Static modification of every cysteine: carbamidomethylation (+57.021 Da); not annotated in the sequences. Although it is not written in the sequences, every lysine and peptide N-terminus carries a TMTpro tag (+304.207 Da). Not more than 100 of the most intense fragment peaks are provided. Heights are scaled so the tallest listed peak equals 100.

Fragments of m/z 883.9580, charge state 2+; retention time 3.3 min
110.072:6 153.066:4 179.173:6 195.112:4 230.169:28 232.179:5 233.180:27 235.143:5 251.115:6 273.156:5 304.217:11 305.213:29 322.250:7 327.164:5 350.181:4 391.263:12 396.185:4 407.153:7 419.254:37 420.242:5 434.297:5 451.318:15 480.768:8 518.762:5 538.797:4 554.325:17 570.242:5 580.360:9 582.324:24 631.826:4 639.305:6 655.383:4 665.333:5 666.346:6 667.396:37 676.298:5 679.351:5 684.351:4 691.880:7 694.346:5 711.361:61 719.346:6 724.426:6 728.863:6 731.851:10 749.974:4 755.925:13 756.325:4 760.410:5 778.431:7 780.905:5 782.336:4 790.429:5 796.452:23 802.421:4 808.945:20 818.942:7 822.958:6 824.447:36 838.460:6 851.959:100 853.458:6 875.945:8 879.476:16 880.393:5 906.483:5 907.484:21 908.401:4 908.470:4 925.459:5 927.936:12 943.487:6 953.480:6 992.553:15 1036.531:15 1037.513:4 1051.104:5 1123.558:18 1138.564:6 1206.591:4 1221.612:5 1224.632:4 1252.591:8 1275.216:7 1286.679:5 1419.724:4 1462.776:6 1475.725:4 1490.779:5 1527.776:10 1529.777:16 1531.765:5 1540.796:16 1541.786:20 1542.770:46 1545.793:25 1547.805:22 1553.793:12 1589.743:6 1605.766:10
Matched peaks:
451.318,y1 +K
580.360,y2 +E
667.396,y3 +S
796.452,y4 +E
943.487,y5 +M(ox)
419.254,b1 +N
582.324,b2 +Y
711.361,b3 +E
824.447,b4 +L
434.297,y1-NH3
778.431,y4-H2O
879.476,y5-CH4SO
925.459,y5-H2O
992.553,y6-CH4SO
694.346,b3-NH3
907.484,b5-CH4SO
953.480,b5-H2O
1036.531,b6-CH4SO
1123.558,b7-CH4SO
391.263,a1
554.325,a2
851.959,parent-CH4SO(2+)
305.213,cleaved tag
Best candidate: NYELM(ox)ESEK
Chance of being right: 99%
Alternatives: nothing close
Elemental formula: C64[13C]14H125N13[15N]4O26S; Theoretical neutral mass: 1765.9053 Da; Share of listed intensity explained: 46%; From protein: Erlin-2 (ERLIN2, O94905); Location: 182-190; Protein's organism: Homo sapiens; Observed mass: 1765.901 Da; Residues whose order the peaks leave open: none

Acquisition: Species of origin: Homo sapiens. Recorded for this sample: run type: fraction series; material: spinal cord tissue; extract: high-pH reversed-phase peptide fraction; fraction: 60. Enzymatic digestion was performed using trypsin. Spectra were recorded on Orbitrap Astral using HCD fragmentation.